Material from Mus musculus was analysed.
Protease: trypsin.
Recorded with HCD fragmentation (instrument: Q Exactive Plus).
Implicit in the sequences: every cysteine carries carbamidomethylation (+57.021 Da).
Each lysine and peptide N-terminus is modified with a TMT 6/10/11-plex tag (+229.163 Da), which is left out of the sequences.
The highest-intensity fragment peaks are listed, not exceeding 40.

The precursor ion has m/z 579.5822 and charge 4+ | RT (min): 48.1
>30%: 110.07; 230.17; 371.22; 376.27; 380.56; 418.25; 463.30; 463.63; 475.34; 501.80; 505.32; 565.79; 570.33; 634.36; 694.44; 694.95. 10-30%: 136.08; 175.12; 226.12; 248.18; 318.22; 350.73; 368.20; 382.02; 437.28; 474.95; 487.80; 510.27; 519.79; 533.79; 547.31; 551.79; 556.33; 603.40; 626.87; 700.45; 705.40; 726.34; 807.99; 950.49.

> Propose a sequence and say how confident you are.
{"QASKEHLLGSTAEEK": "99%"}

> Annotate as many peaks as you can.
mz,ion
376.27,y1
505.32,y2
634.36,y3
705.40,y4
950.49,y7
437.28,b4++
501.80,b5++
570.33,b6++
380.56,b6+++
626.87,b7++
418.25,b7+++
474.95,b9+++
110.07,immonium H
230.17,cleaved tag